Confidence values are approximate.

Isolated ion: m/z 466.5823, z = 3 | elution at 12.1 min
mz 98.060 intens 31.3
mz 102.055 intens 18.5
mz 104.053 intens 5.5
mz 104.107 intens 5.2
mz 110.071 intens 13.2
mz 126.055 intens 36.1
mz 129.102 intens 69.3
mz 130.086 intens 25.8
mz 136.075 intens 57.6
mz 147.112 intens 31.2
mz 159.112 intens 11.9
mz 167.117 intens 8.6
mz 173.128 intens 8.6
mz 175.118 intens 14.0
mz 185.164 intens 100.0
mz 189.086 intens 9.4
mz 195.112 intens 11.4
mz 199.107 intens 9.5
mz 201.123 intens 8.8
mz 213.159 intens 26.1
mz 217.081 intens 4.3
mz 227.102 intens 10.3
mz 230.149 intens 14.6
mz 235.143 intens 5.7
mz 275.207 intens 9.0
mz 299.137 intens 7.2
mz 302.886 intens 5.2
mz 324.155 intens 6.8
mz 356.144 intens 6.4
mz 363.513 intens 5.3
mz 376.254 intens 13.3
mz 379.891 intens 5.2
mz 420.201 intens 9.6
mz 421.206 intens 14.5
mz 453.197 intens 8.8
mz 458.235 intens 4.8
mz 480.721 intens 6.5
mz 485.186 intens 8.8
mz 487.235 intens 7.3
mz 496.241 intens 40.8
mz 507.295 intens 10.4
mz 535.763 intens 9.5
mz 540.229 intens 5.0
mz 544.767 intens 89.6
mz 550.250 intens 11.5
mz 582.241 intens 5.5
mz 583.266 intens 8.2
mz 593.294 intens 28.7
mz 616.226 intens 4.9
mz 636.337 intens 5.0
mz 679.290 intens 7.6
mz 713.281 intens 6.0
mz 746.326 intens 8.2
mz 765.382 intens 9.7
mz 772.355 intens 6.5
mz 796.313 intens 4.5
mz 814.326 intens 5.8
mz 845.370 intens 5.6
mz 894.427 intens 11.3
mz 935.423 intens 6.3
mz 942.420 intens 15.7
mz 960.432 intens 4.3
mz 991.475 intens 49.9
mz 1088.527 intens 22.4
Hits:
* VLPPPEEEMTKK [99%]
Modified residues: none | Elemental formula: C62H104N14O20S | Calculated monoisotopic mass: 1396.7272 Da | Share of listed intensity explained: 70% | Cleavages seen: 10 of 11 | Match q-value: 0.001
Fragment annotation: 147.11 = y1; 275.21 = y2; 376.25 = y3; 507.30 = y4; 636.34 = y5; 765.38 = y6; 894.43 = y7; 991.48 = y8; 496.24 = y8++; 1088.53 = y9; 544.77 = y9++; 363.51 = y9+++; 593.29 = y10++; 213.16 = b2; 129.10 = y1-H2O; 130.09 = y1-NH3; 487.24 = y8-H2O++; 535.76 = y9-H2O++; 185.16 = a2; 167.12 = int(PP-CO); 195.11 = int(PP); 199.11 = int(PE-CO); 227.10 = int(PE); 230.15 = int(TK); 324.16 = int(PPE); 356.14 = int(PEE); 421.21 = int(PPPE); 453.20 = int(PPEE); 485.19 = int(PEEE); 550.25 = int(PPPEE); 582.24 = int(PPEEE); 616.23 = int(PEEEM); 679.29 = int(PPPEEE); 713.28 = int(PPEEEM); 102.06 = imm. E; 104.05 = imm. M

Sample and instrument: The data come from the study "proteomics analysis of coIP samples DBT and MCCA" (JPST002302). Source species: Mus musculus. Sample conditions: treatment: anti-MCCA antibody pull-down. Proteins were cut into peptides with trypsin. How were the spectra acquired? On Q Exactive, using HCD.